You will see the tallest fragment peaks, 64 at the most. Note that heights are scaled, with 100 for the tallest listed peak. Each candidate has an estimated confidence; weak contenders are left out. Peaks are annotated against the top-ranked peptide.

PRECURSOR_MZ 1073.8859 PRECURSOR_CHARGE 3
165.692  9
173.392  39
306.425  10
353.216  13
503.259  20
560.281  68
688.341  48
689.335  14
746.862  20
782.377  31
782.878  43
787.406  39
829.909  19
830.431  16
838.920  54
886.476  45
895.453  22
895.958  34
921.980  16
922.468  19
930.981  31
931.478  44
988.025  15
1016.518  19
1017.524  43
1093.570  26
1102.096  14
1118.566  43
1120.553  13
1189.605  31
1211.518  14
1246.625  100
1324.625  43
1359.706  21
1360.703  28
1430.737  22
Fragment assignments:
503.259	y5
560.281	y6
688.341	y7
746.862	b17²⁺
782.377	b9
787.406	y8
829.909	b19-H2O²⁺
838.920	b19²⁺
886.476	y9
895.453	b20²⁺
895.958	b20²⁺ M+1
921.980	b21-H2O²⁺
930.981	b21²⁺
931.478	b21²⁺ M+1
1017.524	y10
1118.566	y11
1189.605	y12
1211.518	b14
1246.625	y13
1324.625	b15
1359.706	y14
1360.703	y14 M+1
1430.737	y15
Match: TIGGSTAHGDGAADLPAALLALGATMVVQGPSGSR
Confidence in the match: 90%
Competing matches: nothing close
PTMs: none; Calculated monoisotopic mass: 3218.6354 Da; Bonds covered: 16 of 34; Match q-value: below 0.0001; Protein match: Carbon monoxide dehydrogenase medium chain (cutM1, A0A0D8FX23); Position in protein: 110-144; Organism: Ferrimicrobium acidiphilum; Observed mass: 3218.636 Da; Peptide ends: one end was not made by the enzyme; Stretches of unproven order: T1-G9, D10-D14, P16-A17, A18-L19, P31-R35

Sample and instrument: Sample: Ferrimicrobium acidiphilum DSM 19497. Sample conditions: run type: fraction series; strain: DSM 19497; material: cells; fraction: basic reverse phase fraction 07. Proteins were cut into peptides with trypsin. Spectra were recorded on Orbitrap Fusion using HCD fragmentation.